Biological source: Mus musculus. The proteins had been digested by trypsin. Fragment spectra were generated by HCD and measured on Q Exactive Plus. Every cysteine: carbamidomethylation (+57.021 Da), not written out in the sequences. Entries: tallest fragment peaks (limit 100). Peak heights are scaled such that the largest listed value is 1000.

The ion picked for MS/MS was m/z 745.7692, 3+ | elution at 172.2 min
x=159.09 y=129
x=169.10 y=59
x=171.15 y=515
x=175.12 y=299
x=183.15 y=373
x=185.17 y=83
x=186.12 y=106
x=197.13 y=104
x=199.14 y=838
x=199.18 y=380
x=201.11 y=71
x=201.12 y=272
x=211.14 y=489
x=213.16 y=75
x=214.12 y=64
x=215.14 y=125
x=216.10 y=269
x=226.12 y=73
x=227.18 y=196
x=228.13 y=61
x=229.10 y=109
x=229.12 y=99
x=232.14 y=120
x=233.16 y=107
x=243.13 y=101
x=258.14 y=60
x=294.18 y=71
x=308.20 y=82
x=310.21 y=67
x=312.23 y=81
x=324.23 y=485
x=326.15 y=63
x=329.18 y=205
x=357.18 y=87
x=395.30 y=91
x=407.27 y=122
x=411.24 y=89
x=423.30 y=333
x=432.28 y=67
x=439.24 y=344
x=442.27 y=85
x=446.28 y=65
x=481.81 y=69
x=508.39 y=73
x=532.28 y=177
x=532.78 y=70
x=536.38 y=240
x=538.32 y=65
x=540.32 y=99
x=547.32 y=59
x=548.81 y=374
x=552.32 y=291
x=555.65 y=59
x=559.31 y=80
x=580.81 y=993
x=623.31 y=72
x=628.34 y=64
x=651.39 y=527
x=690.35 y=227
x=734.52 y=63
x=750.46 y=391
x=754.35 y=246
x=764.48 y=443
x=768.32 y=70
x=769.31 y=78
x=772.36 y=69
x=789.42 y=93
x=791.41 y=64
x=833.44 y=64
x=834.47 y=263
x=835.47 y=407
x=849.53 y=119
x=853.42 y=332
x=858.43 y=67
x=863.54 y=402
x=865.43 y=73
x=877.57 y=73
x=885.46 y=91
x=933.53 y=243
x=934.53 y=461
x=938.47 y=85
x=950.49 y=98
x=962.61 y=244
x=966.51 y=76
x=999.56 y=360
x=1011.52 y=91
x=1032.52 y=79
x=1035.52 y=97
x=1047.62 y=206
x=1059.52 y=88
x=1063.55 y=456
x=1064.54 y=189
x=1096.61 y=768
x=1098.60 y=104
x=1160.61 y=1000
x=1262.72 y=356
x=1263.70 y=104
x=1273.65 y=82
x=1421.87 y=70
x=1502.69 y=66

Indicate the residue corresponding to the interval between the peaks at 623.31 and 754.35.
Between the peaks lies a gap of 131.04, matching methionine (M), for which the residue mass is 131.04.

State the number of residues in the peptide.
Number of residues: 20.

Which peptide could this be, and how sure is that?
VVLPMPILVLPPIVMSM[+15.9949]LEK, 90% or VVLPMPILVLPPIVM[+15.9949]SMLEK, 10%

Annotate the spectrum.
y5 623.31 | y6 754.35 | y7 853.42 | y9 1063.55 | y9^2+ 532.28 | y10 1160.61 | y10^2+ 580.81 | b2 199.14 | b3 312.23 | b5 540.32 | b7 750.46 | b8 863.54 | b9 962.61 | y2-H2O 258.14 | y5-CH4SO 559.31 | y6-CH4SO 690.35 | y7-CH4SO 789.42 | y9-CH4SO 999.56 | y10-CH4SO 1096.61 | y10-CH4SO^2+ 548.81 | y11-H2O^2+ 628.34 | a2 171.15 | internal LPP 308.20 | internal VLP 310.21 | internal PIL 324.23 | internal PMP 326.15 | internal VLPP 407.27 | internal PILV 423.30 | internal LPMP 439.24 | internal PILVL 536.38 | internal PMPIL 552.32 | internal PMPILV 651.39

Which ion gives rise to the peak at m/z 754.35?
The peak at m/z 754.35 is assigned to y6, which represents the last 6 residues (MSMLEK), charge 1+.

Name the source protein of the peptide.
Sideroflexin-5 (Sfxn5, Q925N0), residues 259 to 278.

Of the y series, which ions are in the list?
y5, y6, y7, y9 and y10.